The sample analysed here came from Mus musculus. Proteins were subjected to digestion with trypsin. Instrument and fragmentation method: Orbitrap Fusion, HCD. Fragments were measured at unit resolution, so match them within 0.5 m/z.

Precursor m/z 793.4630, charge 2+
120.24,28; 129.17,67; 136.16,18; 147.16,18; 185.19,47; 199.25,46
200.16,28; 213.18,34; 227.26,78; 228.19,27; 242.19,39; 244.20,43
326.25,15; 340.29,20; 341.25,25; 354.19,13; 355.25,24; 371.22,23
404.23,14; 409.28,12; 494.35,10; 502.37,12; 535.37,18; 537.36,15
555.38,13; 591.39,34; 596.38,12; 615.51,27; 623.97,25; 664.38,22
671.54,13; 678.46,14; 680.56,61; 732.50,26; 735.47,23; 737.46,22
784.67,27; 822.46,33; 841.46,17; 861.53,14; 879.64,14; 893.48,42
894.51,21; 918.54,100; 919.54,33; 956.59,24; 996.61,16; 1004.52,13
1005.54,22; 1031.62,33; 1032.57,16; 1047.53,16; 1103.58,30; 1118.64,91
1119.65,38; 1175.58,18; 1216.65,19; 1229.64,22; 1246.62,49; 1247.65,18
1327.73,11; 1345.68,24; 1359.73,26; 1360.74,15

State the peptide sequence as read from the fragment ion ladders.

With a charge of 2+, the precursor at m/z 793.4630 amounts to 1584.911 Da as a neutral molecule.

Stepping through the y ions from the C-terminus, beginning from water plus a proton (19.018):
y1 147.16: +128.14 = K/Q
y3 404.23: +257.07 = tentatively A + W, or E + K/Q, or R + T, order unknown
y ion 732.50: +328.27 = residues not identified by this step
y ion 861.53: +129.03 = E
y ion 918.54: +57.01 = G
y ion 1031.62: +113.08 = L/I
y ion 1118.64: +87.02 = S
y ion 1246.62: +127.98 = K/Q
y ion 1359.73: +113.11 = L/I
MH+ exceeds the last y ion by 226.19, corresponding to tentatively E + P, or L/I + L/I, order unknown

b-ion series, N-terminus onward, starting at 1.007 (a proton):
b2 227.26: +226.25 = tentatively E + P, or L/I + L/I, order unknown
b3 340.29: +113.03 = L/I
b5 555.38: +215.09 = tentatively K/Q + S, or N + T, order unknown

Sequence with mass gaps: [226.25 Da]L(K/Q)SLGE[328.27 Da][257.07 Da](K/Q). Leu and Ile weigh the same, so both are written L.

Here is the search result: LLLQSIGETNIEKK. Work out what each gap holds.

226.25: LL, 226.168 by calculation
328.27: TNI, 328.175 by calculation
257.07: EK, 257.138 by calculation
Whole peptide: calculated 1584.909 Da, measured 1584.911.

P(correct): 99%
Ions assigned: 918.54 y8; 1118.64 y10; 227.26 b2; 129.17 y1-H2O; 680.56 y12++; 1246.62 y11; 199.25 a2; 1119.65 y10 isotope; 919.54 y8 isotope; 1031.62 y9; 784.67 prec-H2O++; 1359.73 y12; 732.50 y6; 623.97 y11++; 1229.64 y11-NH3; 340.29 b3; 1247.65 y11 isotope; 147.16 y1; 1032.57 y9 isotope; 537.36 b5-H2O; 1360.74 y12 isotope; 404.23 y3; 861.53 y7; 555.38 b5; 671.54 y12-H2O++